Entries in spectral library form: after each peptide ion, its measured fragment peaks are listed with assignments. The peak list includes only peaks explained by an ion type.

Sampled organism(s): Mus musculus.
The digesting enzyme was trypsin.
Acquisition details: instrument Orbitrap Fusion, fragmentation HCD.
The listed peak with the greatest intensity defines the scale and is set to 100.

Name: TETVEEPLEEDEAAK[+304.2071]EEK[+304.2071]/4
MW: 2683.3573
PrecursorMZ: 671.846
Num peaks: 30
102.055 39 imm E
203.103 36 a_2
213.088 13 b_2-H2O
231.098 55 b_2
305.216 54 whole tag
314.136 37 b_3-H2O
316.115 11 internal DEA
332.145 16 b_3
340.187 20 internal EPL
356.109 22 internal EED-H2O
374.121 14 internal EED
413.205 20 b_4-H2O
451.322 100 y_1
469.228 11 internal EEPL
542.247 18 b_5-H2O
562.354 38 y_2-H2O
571.360 53 y_4^2
575.386 13 internal AAK[+304.2071]
580.364 55 y_2
584.258 37 internal PLEED
606.877 57 y_5^2
633.391 12 y_6-H2O^2
642.397 47 y_6^2
689.303 18 b_6
706.918 19 y_7^2
709.407 62 y_3
713.300 13 internal PLEEDE
764.431 27 y_8^2
828.952 12 y_9^2
829.461 15 y_9^2 iso1
Est. probability: 0.99

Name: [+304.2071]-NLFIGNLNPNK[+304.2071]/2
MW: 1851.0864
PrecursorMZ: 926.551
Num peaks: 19
120.081 11 imm F
305.215 21 whole tag
419.259 31 b_1
451.321 41 y_1
504.349 15 a_2
532.344 37 b_2
651.418 17 a_3
662.419 100 y_3
679.413 51 b_3
776.462 27 y_4
792.497 28 b_4
849.521 9 b_5
918.046 9 p-NH3^2
963.559 31 b_6
1043.586 13 y_7-NH3
1060.609 25 y_7
1076.645 12 b_7
1173.687 9 y_8
1190.690 30 b_8
Est. probability: 0.99